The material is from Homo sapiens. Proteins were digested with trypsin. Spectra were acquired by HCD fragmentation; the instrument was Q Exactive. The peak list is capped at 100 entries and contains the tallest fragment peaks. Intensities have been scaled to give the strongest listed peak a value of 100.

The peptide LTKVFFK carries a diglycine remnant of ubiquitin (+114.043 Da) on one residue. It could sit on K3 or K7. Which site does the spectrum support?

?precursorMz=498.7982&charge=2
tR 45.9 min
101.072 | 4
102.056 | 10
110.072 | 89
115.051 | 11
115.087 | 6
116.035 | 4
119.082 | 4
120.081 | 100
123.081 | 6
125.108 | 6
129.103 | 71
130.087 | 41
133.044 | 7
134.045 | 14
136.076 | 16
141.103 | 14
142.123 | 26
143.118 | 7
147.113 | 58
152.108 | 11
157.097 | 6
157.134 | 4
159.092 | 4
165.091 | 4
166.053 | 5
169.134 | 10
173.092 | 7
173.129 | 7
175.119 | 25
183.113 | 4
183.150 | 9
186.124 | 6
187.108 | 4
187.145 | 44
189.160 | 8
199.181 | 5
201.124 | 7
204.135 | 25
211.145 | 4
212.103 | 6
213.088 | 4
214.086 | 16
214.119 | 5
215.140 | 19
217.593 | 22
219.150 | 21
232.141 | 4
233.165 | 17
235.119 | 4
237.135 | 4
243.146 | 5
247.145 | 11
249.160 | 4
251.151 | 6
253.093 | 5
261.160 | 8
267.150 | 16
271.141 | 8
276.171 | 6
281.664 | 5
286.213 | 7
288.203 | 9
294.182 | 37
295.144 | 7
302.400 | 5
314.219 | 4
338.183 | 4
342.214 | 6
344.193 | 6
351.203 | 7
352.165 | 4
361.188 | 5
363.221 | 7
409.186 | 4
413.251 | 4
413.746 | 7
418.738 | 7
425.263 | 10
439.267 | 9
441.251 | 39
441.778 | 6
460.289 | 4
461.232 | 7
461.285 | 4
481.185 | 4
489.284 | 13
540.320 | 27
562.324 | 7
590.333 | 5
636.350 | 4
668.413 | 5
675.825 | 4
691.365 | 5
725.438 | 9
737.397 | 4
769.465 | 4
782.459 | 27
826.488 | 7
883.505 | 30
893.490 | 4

K3 is the modified position, so the peptide reads LTK[GG]VFFK. Take y1 at 147.113, y2 at 294.182 and y3 at 441.251: this evidence fits K3 and not K7.

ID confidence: 0.90
Next best: ITK[GG]VFFK (prob. 0.10)
Peak annotations for the leading candidate:
Imm-F 120.081
y1-H2O 129.103
y1-NH3 130.087
y1 147.113
a2 187.145
b2 215.140
y2-H2O 276.171
y2 294.182
b3-H2O 439.267
y3 441.251
internal-K[GG]VF 489.284
y4 540.320
internal-TK[GG]VF 590.333
internal-K[GG]VFF 636.350
y5 782.459
y6 883.505